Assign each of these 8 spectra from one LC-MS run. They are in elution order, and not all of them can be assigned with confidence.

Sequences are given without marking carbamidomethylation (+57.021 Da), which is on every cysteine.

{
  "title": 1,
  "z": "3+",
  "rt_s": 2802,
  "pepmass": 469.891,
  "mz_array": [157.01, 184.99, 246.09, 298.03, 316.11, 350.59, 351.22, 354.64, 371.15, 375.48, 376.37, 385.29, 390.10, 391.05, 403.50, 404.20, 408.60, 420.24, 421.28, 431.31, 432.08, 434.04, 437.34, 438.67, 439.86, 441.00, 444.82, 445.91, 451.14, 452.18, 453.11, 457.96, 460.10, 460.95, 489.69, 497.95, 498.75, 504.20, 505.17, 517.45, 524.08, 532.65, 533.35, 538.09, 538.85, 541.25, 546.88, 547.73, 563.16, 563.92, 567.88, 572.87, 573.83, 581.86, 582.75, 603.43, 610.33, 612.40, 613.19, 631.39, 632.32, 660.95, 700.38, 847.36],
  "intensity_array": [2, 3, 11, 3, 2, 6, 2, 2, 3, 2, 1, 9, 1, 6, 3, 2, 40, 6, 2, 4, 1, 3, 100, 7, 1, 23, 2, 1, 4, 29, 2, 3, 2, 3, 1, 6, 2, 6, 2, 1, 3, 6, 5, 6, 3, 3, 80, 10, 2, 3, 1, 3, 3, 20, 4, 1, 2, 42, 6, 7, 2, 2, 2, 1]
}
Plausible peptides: {"SPMPKS(ph)PVEEVK": "99%"}
Backbone bonds with an ion: 8 of 11; Taxon: Mus musculus; Precursor neutral mass: 1406.651 Da; Order taken from the database: P4-K5, P7-V8
Fragment ions:
ion	m/z
b2	184.99
y2	246.09
b3-H2O	298.03
b3	316.11
y7-H3PO4 2+ or a4	385.29
y10 3+ or y11-H3PO4 3+	408.60
precursor-H3PO4 3+	437.34
y11 3+	441.00
y4	504.20
y4 iso1	505.17
b10-H3PO4 2+	532.65
b5	541.25
y9 2+	546.88
b10 2+	581.86
b6-H3PO4	610.33
y10 2+	612.40
b11 2+	631.39
y11 2+	660.95
y6	700.38

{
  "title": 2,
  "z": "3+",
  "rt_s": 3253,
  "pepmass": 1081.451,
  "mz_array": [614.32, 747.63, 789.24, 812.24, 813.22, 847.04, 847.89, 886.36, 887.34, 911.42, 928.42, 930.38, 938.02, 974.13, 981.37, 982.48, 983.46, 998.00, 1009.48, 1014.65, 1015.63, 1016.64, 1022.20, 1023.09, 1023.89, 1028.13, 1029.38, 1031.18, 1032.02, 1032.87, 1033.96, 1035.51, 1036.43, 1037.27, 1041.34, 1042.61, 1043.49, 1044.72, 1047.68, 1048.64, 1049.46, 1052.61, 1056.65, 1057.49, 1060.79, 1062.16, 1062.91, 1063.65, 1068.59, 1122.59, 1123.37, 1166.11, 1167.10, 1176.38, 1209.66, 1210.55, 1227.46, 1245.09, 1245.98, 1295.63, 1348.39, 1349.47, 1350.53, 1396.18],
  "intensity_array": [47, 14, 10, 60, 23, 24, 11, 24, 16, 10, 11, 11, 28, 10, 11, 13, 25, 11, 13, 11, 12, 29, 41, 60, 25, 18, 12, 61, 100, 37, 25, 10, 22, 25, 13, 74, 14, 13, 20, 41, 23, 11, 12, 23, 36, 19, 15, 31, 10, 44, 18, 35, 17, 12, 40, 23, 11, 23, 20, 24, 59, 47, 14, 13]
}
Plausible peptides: {"TDSFSNTASSPDATS(ph)PTGPLPSDQHQEDSGK isolated at M+1": "75%", "TDSFSNTASSPDAT(ph)SPTGPLPSDQHQEDSGK isolated at M+1": "5%"}
Precursor neutral mass: 3241.331 Da (M+1 peak)
Fragment ions, assuming the first:
ion	m/z
y11 2+	614.32
y16 2+	847.04
b9	911.42
y8	928.42
y17 2+	930.38
b10-NH3 or y18 2+	981.37
y19 2+	1016.64
b21-H2O 2+ or y30 3+	1047.68
precursor-H3PO4 3+	1048.64
b21 2+	1056.65
y21 2+	1122.59
y22 2+	1166.11
y23 2+	1209.66
y11	1227.46
y24 2+	1245.09
y25 2+	1295.63
y27 2+	1396.18

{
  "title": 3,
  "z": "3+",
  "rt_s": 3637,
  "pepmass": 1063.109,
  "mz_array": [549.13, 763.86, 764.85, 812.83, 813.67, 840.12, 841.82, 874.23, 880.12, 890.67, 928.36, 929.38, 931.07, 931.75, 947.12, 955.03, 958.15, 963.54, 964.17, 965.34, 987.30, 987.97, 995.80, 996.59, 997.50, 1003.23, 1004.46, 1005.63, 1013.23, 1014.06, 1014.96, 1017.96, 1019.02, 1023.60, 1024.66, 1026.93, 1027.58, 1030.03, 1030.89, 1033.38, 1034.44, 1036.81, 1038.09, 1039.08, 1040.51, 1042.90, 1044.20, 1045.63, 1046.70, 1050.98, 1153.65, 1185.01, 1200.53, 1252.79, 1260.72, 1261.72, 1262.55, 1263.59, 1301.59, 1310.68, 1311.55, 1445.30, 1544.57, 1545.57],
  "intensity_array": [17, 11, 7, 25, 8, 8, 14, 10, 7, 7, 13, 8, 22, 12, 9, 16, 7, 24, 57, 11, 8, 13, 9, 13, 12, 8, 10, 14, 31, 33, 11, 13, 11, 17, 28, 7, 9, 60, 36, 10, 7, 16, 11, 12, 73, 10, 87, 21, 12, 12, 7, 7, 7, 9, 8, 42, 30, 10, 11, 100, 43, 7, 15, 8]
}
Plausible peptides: {"EPAPGDPGCGPEELRPPS(ph)PAS(ph)PEGPDTGQK isolated at M+1": "85%"}
Backbone bonds with an ion: 5 of 29; Taxon: Mus musculus; Precursor neutral mass: 3186.305 Da (M+1 peak); Order taken from the database: E1-A3, P4-D6, P7-C9, G10-R15, P16-S21, P22-K30
Fragment ions:
ion	m/z
y15 2+	812.83
y24 3+	874.23
y9	928.36
y9 iso1	929.38
y27 3+	964.17
y19-H3PO4 2+	1027.58
precursor-H3PO4 3+	1030.03
y21 2+	1153.65
y22-H3PO4 2+	1185.01
y24-H3PO4 2+ or y23 2+	1261.72
y24 2+	1310.68
y27 2+	1445.30

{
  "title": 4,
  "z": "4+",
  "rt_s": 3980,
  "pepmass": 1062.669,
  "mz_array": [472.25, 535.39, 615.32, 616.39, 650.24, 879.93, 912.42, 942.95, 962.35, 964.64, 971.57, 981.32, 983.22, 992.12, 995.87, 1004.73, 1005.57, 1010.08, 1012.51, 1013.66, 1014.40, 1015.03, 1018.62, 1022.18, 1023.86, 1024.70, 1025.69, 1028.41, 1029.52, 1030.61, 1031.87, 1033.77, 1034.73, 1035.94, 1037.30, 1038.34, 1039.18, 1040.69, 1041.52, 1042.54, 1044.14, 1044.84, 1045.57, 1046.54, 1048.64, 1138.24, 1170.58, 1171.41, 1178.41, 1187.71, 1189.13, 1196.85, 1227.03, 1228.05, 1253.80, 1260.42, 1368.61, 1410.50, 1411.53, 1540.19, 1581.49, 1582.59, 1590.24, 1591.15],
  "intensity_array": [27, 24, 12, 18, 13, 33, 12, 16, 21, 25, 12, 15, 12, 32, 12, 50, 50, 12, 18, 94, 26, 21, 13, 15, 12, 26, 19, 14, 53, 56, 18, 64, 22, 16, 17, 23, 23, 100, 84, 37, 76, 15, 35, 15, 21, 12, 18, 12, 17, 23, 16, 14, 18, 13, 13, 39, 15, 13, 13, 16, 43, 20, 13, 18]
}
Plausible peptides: no confident match
Precursor neutral mass: 4246.647 Da

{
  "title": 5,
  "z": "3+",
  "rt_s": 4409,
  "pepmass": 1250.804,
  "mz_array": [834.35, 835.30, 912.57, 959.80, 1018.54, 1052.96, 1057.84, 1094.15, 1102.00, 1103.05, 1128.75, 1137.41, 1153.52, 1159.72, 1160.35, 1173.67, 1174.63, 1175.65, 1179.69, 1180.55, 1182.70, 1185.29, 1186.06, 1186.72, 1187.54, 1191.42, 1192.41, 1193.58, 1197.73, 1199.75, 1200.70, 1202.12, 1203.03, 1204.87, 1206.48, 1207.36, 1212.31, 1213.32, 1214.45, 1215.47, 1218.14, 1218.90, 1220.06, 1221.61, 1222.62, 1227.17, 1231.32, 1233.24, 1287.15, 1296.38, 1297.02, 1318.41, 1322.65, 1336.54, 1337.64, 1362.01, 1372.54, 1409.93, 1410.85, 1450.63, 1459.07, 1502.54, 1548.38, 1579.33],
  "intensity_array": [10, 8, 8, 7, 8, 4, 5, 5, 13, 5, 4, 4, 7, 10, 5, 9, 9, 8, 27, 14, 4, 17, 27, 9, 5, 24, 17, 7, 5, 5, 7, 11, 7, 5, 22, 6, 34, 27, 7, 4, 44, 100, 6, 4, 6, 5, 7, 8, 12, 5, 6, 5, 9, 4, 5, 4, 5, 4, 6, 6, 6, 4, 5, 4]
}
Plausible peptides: {"GPS(ph)S(ph)QEDESGGLEDS(ph)PDRGACSTPEMPQFESVK": "25%", "GPSS(ph)QEDES(ph)GGLEDS(ph)PDRGACSTPEMPQFESVK": "25%", "GPS(ph)SQEDES(ph)GGLEDS(ph)PDRGACSTPEMPQFESVK": "25%"}
Precursor neutral mass: 3749.390 Da
Fragment ions, assuming the first:
ion	m/z
y7	834.35
y16 2+	912.57
y18 2+	1018.54
y19-H3PO4 2+	1052.96
y19 2+	1102.00
b21-H3PO4 2+	1137.41
y20 2+	1159.72
b21 2+	1186.72
y10	1191.42
y10 iso1	1192.41
b12-H3PO4	1206.48
b12-H3PO4 iso1	1207.36
precursor-H3PO4 3+	1218.14
y24 2+	1337.64
b26-H3PO4 2+	1409.93
b14	1548.38

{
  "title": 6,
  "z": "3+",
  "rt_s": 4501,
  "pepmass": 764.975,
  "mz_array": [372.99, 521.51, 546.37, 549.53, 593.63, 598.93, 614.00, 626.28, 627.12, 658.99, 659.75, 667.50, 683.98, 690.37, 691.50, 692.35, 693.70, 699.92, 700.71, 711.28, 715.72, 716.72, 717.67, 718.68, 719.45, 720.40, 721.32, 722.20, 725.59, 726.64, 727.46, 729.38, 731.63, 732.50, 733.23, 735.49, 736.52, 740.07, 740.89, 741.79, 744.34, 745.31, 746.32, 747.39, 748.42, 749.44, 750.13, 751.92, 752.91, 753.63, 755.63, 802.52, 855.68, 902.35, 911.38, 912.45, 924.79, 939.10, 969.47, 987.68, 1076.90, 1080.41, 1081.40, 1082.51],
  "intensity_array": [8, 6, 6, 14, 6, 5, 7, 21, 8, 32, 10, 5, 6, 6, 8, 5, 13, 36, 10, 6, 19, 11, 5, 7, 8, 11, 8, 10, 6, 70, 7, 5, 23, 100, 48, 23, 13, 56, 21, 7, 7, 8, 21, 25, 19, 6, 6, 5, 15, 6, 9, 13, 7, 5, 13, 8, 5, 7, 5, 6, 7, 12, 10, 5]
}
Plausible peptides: unassigned
Precursor neutral mass: 2291.903 Da

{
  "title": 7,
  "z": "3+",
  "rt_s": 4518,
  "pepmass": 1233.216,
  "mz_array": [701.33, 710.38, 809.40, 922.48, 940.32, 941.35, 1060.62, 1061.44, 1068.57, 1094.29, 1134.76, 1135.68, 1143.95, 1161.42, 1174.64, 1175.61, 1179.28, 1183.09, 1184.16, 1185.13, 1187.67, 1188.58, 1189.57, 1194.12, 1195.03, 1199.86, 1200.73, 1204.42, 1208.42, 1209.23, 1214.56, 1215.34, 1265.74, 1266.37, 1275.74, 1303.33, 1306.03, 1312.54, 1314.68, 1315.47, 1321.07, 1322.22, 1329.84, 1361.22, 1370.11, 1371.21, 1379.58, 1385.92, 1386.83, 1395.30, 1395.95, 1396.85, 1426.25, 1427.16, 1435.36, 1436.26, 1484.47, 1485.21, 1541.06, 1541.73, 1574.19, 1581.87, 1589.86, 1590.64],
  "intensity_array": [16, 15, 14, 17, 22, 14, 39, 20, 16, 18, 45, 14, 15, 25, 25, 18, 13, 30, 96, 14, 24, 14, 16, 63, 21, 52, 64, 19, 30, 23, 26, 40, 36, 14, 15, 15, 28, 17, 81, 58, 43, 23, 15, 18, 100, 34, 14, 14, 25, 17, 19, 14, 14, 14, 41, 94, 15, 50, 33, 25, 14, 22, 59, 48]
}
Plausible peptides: {"EATDTPIVIQPAS(ph)ATETTQLTADSHPSYHTDGFN(deam) isolated at M+1": "85%"}
Backbone bonds with an ion: 6 of 33; Taxon: Mus musculus; Precursor neutral mass: 3696.626 Da (M+1 peak); Order taken from the database: E1-D4, V8-I9, P11-N34
Fragment ions:
ion	m/z
b7-H2O	710.38
b8-H2O	809.40
b9-H2O	922.48
b9	940.32
y29 3+	1060.62
b10	1068.57
y30 3+	1094.29
y23 2+ or y24-H3PO4 2+	1266.37
y27 2+	1485.21
y28 2+	1541.73

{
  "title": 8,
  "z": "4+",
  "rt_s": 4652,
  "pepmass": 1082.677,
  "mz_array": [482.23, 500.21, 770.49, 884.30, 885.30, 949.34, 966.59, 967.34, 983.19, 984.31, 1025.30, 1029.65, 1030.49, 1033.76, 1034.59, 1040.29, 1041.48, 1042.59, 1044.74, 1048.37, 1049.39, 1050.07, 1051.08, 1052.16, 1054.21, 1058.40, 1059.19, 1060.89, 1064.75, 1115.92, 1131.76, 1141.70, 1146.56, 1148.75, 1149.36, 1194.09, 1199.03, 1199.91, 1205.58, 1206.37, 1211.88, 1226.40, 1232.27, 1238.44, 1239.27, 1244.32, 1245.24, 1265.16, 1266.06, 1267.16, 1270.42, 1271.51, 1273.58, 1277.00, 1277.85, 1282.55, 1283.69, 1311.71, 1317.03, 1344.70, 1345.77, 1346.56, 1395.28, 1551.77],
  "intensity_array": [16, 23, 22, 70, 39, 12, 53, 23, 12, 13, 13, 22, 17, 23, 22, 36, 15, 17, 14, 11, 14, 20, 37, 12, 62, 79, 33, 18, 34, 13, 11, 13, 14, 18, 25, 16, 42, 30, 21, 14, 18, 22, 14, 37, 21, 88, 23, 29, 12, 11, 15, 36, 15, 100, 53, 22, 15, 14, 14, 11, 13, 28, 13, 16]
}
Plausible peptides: {"EADALPASTQEQDQAHGS(ph)SS(ph)PEPAGS(ph)PSEGEGVSTWESFK": "15%", "EADALPASTQEQDQAHGSS(ph)S(ph)PEPAGS(ph)PSEGEGVSTWESFK": "15%", "EADALPAS(ph)TQEQDQAHGSSS(ph)PEPAGS(ph)PSEGEGVSTWESFK": "10%"}
Precursor neutral mass: 4326.679 Da
Fragment ions, assuming the first:
ion	m/z
b5	500.21
y14 2+	770.49
y7	884.30
y7 iso1	885.30
y18 2+	966.59
b10-NH3	967.34
y8	983.19
b10	984.31
y9	1040.29
y9 iso1	1041.48
precursor-H3PO4 4+	1058.40
b22 2+	1199.03
y11	1226.40
b23-H2O 2+ or y34-H2O 3+	1238.44
y34 3+ or y35-H3PO4 3+	1244.32
y35 3+	1277.00
b25 2+	1311.71
b26 2+	1395.28
b29 2+	1551.77

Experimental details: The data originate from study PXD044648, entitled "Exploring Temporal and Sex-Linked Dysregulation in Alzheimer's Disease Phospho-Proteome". organism=Mus musculus. The sample: material: hippocampus; time: 9 months of age; extract: TiO2-enriched phosphopeptides. Digestion protease: trypsin. Fragmentation: CID; instrument: LTQ Orbitrap Elite. Expect fragment mass errors of up to 0.5 m/z.